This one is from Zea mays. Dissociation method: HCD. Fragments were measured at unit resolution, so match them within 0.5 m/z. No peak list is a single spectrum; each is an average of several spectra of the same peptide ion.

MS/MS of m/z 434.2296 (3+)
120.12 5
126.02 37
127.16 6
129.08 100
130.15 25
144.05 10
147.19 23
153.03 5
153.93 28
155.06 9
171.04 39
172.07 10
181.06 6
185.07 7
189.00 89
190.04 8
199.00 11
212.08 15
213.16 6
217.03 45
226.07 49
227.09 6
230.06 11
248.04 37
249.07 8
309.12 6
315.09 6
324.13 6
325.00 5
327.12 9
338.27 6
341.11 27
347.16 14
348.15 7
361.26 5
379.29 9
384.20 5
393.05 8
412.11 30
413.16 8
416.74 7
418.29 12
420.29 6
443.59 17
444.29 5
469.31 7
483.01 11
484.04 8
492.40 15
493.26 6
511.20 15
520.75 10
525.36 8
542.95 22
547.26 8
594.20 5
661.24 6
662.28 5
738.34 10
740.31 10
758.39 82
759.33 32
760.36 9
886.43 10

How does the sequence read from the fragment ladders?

Precursor record: m/z 434.2296 | charge 3+ | neutral mass 1299.667 Da.

y-ion series, C-terminus onward, starting at 19.018 (water plus a proton):
y1 147.19: +128.17 = K/Q
y2 248.04: +100.85 = T
y3 347.16: +99.12 = V
y4 418.29: +71.13 = A
y5 547.26: +128.97 = E
y6 661.24: +113.98 = N
y7 758.39: +97.15 = P
y8 886.43: +128.04 = K/Q
End of the y ladder to MH+: 414.24 = an unread stretch

From these steps alone: [414.24 Da](K/Q)PNEAVT(K/Q).

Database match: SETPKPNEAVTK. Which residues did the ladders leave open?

SETP accounts for the 414.24 gap (calc. 414.175).
Whole peptide: calculated 1299.667 Da, measured 1299.667.

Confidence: 99%
Fragment matches: y1 = 147.19; y2 = 248.04; y3 = 347.16; y4 = 418.29; y5 = 547.26; y6 = 661.24; y7 = 758.39; y8 = 886.43; y8^2 = 443.59; y9^2 = 492.40; y10^2 = 542.95; b2 = 217.03; y1-H2O = 129.08; y2-H2O = 230.06; b2-H2O = 199.00; b5-H2O = 525.36; a2 = 189.00; y7 iso1 = 759.33